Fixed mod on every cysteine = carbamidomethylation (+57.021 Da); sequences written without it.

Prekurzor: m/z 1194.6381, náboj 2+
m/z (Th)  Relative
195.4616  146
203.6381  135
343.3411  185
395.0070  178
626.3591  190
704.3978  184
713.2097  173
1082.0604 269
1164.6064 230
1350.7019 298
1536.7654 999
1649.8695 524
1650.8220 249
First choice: LLPSSQLIGESVMLTDLTLDSR - 90%
Calculated mass: 2387.2618 Da; Error: -0.1 ppm; Intensity explained: 64%; Cleavages seen: 6 of 21; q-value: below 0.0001; Protein match: UDP-N-acetylmuramyl-tripeptide synthetase (murE1, A0A0D8FYN7); Position in protein: 31-52; Species: Ferrimicrobium acidiphilum; Order not shown by the fragments: L1-Q6, G9-E10, S11-V12, M13-D16, L17-R22
Matched peaks: 704.40 -> y6; 1164.61 -> y10; 1350.70 -> y12; 1536.77 -> y14; 1649.87 -> y15; 626.36 -> b6

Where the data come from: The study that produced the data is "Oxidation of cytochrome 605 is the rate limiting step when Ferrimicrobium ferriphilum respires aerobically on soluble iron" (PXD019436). This one is from Ferrimicrobium acidiphilum DSM 19497. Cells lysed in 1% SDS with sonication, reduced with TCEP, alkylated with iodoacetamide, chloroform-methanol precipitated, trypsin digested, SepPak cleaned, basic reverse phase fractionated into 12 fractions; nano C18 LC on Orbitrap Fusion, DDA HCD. Recorded for this sample: strain: DSM 19497; material: cells. Protease used: trypsin. These are HCD spectra acquired on Orbitrap Fusion.